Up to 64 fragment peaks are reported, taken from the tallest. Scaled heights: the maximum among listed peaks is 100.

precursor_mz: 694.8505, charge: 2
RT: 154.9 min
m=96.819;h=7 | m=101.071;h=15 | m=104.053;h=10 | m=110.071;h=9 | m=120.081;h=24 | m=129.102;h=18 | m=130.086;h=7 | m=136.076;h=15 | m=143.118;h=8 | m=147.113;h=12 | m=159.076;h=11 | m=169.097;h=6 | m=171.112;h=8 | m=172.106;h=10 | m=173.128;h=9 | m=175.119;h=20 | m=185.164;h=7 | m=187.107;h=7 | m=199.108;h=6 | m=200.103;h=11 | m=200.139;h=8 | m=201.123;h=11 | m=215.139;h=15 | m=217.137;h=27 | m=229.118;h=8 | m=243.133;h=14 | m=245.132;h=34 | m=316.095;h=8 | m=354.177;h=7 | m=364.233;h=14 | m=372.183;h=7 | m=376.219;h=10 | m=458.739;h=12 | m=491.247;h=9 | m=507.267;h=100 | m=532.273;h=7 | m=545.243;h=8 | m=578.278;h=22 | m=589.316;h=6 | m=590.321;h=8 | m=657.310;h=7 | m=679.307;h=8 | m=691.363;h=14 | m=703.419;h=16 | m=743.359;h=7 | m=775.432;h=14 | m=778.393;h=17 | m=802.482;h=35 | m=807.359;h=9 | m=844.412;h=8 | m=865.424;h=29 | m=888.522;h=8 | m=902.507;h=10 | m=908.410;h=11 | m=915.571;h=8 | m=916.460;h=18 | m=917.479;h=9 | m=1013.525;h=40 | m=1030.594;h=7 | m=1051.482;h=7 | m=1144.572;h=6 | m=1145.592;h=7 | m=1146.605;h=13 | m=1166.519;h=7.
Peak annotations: 104.053 [imm. M], 175.119 [y1], 217.137 [a2], 245.132 [b2], 458.739 [y8++], 507.267 [y9++], 1013.525 [y9], 1144.572 [y10]
Best hit: MLMPPLDSESLR (90%)
Mods: none
Precursor mass error: +1.8 ppm
Intensity explained: 29%
Cleavages seen: 4 of 11
Precursor neutral mass: 1387.686 Da
Order taken from the database: M1-L2, P5-L11

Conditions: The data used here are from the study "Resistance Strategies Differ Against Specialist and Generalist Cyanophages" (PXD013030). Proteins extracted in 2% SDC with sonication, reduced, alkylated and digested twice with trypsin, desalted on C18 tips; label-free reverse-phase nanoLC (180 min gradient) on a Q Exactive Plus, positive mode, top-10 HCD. Sample details: organism: Synechococcus; treatment: cyanophage infection. Proteins were digested with trypsin. Fragmentation by HCD.